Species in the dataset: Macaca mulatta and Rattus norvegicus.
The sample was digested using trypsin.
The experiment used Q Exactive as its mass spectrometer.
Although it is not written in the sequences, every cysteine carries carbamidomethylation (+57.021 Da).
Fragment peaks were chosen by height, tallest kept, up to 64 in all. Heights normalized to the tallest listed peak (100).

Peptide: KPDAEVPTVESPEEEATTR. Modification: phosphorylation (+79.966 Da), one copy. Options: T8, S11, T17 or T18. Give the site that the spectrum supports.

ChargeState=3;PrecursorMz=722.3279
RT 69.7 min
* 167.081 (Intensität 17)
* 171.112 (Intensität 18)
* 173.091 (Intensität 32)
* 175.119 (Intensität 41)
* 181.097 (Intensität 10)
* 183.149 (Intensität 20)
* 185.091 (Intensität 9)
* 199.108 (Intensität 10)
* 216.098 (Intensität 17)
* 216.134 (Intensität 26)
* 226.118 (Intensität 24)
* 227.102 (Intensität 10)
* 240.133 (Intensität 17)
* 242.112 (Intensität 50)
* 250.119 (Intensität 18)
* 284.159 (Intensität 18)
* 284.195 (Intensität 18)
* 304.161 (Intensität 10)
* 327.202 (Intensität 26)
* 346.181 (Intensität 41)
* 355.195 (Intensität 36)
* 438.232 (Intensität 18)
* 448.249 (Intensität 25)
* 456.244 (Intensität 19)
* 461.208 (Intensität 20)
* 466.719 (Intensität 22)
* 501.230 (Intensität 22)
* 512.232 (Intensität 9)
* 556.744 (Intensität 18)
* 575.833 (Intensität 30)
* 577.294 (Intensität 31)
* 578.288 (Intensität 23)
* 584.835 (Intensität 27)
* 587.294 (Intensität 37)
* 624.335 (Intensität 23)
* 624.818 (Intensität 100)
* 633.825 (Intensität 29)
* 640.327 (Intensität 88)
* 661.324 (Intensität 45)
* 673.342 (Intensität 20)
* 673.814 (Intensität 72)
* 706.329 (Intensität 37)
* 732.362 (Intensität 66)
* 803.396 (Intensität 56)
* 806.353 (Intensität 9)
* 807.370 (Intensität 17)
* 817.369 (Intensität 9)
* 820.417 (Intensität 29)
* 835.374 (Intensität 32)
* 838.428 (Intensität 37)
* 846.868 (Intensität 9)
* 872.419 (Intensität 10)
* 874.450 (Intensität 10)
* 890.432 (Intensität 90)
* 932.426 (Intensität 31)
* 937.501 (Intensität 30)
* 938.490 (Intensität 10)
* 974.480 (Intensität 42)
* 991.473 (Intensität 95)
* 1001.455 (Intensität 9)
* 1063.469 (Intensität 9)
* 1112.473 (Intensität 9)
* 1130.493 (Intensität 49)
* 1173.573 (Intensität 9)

There is a fit between b8 at 838.428 and b9 at 937.501 and S11, and none between b8 at 838.428 and b9 at 937.501 and T8. ion(s): y6 at 706.329, y7 at 835.374 and y8 at 932.426 | fits: S11 | does not fit: T17. Modification at S11 explains y6 at 706.329, y7 at 835.374 and y8 at 932.426; modification at T18 does not. Site: S11. Peptide: KPDAEVPTVES[Phospho]PEEEATTR.

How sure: very high, 99%
Peak annotations:
640.327: b6
1130.493: y10-H3PO4
175.119: y1
838.428: b8
706.329: y6
835.374: y7
932.426: y8
577.294: y5
937.501: b9
820.417: b8-H2O
448.249: y4
466.719: y8++
501.230: y9-H3PO4++
512.232: internal-PDAEV
1001.455: y9-H3PO4
817.369: y7-H2O